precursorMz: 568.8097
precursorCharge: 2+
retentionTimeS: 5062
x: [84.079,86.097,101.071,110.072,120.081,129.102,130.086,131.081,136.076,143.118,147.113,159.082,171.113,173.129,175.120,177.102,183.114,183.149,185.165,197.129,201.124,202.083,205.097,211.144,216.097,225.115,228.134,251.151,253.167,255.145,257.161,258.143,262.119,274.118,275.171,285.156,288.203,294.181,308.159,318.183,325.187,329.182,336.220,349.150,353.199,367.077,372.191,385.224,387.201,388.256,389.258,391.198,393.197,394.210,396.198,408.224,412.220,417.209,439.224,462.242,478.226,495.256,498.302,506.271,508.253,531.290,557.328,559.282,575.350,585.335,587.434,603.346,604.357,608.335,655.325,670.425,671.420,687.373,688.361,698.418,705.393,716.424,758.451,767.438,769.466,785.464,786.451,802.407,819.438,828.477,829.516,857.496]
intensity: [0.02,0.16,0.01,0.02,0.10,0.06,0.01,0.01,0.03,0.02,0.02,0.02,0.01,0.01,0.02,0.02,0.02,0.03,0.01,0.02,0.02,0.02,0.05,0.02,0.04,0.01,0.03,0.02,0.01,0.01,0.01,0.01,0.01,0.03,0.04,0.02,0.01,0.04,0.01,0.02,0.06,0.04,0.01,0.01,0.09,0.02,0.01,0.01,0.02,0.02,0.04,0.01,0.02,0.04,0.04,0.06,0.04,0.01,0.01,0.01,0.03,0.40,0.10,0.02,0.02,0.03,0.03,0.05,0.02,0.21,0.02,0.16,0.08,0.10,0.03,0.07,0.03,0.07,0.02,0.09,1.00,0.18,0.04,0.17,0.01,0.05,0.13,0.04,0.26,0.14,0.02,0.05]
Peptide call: FGINPISNFK, probability 0.99
Chemical formula: C54H81N13O14
Calculated monoisotopic mass: 1135.6026 Da
Mass error: +2.0 ppm
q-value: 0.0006
Source protein: Sarcalumenin (Srl, Q7TQ48)
Protein positions: 404-413
Neutral mass: 1135.605 Da
Termini: one end was not made by the enzyme
Order not shown by the fragments: F1-G2
Fragment assignments: 86.097 immonium L/I, 120.081 immonium F, 129.102 y1-H2O, 130.086 y1-NH3, 143.118 GI-CO internal, 147.113 y1, 171.113 GI internal, 173.129 IS-CO internal, 177.102 a2, 183.114 IS-H2O internal, 183.149 PI-CO internal, 201.124 IS internal, 202.083 SN internal, 205.097 b2, 211.144 PI internal, 228.134 IN internal, 262.119 NF internal, 285.156 GIN internal, 294.181 y2, 318.183 b3, 325.187 INP internal, 349.150 SNF internal, 353.199 y6++, 391.198 y3-NH3, 408.224 y3, 412.220 NPIS internal, 478.226 y4-NH3, 495.256 y4, 608.335 y5, 688.361 y6-NH3, 705.393 y6, 802.407 y7-NH3, 819.438 y7

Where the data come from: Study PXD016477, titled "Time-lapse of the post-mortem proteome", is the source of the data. The analysed material came from Mus musculus. Sample conditions: strain: CBB6F1; material: mandible (dentary); genotype: wild type; treatment: post-mortem at 21 °C; time: 24 h post-mortem. The protease used was trypsin. MS used: Q Exactive.